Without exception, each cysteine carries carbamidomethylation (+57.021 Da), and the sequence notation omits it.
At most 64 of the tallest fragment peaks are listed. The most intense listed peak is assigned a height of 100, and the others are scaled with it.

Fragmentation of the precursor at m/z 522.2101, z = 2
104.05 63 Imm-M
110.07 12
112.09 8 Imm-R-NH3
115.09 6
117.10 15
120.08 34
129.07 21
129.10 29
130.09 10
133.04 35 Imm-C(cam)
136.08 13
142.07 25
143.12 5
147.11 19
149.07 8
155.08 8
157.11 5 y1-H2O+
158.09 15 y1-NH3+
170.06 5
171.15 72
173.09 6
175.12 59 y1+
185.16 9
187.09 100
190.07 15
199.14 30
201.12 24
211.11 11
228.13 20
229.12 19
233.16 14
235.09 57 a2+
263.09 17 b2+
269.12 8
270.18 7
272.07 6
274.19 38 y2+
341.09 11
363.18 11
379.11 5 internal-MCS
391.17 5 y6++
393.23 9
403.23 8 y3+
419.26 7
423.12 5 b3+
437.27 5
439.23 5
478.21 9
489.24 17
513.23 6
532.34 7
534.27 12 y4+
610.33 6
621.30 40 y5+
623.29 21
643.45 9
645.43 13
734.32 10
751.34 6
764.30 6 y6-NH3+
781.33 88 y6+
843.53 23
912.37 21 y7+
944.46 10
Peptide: MMCSMEVR [99%]
Elemental formula: C39H70N12O13S4
Mass error: -1.1 ppm
Intensity explained: 40%
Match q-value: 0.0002
Neutral mass: 1042.406 Da
Residues the ladder does not order: none

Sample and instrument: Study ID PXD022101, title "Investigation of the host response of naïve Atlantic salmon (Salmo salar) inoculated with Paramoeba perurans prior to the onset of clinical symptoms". Origin (species): Salmo salar. Enzyme used for proteolysis: trypsin. Fragmentation was carried out by HCD, with Q Exactive as the instrument.